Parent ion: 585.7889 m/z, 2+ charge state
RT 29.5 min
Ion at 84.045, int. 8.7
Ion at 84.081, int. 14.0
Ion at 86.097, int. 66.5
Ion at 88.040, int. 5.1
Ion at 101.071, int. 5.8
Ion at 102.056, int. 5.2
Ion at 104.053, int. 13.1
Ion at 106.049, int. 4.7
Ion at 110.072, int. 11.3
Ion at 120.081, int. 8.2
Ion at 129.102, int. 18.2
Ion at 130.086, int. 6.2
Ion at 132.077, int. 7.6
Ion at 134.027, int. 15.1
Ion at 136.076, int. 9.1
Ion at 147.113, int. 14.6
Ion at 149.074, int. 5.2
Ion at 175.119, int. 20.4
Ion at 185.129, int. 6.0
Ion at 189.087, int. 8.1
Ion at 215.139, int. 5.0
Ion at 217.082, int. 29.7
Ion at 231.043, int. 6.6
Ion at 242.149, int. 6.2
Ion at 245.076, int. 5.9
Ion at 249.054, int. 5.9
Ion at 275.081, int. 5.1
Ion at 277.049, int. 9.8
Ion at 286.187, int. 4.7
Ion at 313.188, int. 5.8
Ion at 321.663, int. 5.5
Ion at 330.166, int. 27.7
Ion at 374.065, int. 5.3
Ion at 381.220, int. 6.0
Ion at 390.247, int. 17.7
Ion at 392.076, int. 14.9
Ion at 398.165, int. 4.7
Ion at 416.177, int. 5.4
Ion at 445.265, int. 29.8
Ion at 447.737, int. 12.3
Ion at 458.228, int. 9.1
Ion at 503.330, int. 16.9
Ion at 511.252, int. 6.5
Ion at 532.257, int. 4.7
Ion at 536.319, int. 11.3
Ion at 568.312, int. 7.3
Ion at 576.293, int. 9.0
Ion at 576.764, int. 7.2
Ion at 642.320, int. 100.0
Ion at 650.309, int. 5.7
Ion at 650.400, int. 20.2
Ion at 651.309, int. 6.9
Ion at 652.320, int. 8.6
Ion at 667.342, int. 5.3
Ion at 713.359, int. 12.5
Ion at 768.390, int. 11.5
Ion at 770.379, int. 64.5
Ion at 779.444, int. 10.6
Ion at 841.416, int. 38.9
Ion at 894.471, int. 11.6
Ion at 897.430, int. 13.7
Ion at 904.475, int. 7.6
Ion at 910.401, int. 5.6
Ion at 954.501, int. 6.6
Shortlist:
- TDLAGAPSPGER (99%)
PTMs: none | Monoisotopic mass: 1169.5677 Da | Precursor error: -3.8 ppm | Share of listed intensity explained: 48% | Cleavages seen: 6 of 11 | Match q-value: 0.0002 | From protein: Cytochrome c oxidase assembly protein CtaG (ctaG, A0A3G8M272) | Residues: 53-64
Fragment assignments: 642.32: y6, 86.10: Imm-L/I, 770.38: y8, 841.42: y9, 217.08: b2, 330.17: b3, 175.12: y1, 458.23: b5, 84.05: Imm-E-H2O, 189.09: a2, 954.50: y10, 511.25: b6-H2O, 242.15: int(LAG), 185.13: int(LA), 313.19: int(LAGA), 321.66: y6²⁺, 102.06: Imm-E, 88.04: Imm-D

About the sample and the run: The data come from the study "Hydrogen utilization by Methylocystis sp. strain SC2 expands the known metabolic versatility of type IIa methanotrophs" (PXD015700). Species: Methylocystis hydrogenophila. Recorded for this sample: strain: SC2; material: cells. Digested with trypsin. Spectra were acquired on Q Exactive.